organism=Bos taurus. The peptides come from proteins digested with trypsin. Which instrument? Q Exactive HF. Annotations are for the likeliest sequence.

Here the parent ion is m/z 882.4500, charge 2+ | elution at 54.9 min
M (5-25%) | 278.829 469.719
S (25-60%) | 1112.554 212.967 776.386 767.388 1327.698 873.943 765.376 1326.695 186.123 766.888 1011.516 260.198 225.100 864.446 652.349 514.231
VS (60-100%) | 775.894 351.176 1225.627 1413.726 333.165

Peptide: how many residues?
It has 16 residues.

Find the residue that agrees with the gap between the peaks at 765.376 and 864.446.
Observed difference: 99.070. Matching residue: valine (V). Residue mass: 99.068.

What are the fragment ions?
260.198: y2
765.376: y7
864.446: y8
1011.516: y9
1112.554: y10
1326.695: y12
1413.726: y13
775.894: y14(2+)
351.176: b3
766.888: y14-H2O(2+)
767.388: y14-NH3(2+)
333.165: b3-H2O
186.123: a2
873.943: parent-NH3(2+)
225.100: internal HS
1327.698: y12+i

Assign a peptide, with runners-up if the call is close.
NVHSTLTFVTMSGELK (99%)

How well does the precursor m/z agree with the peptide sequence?
The error is -3.9 ppm, given a calculated m/z of 882.4535.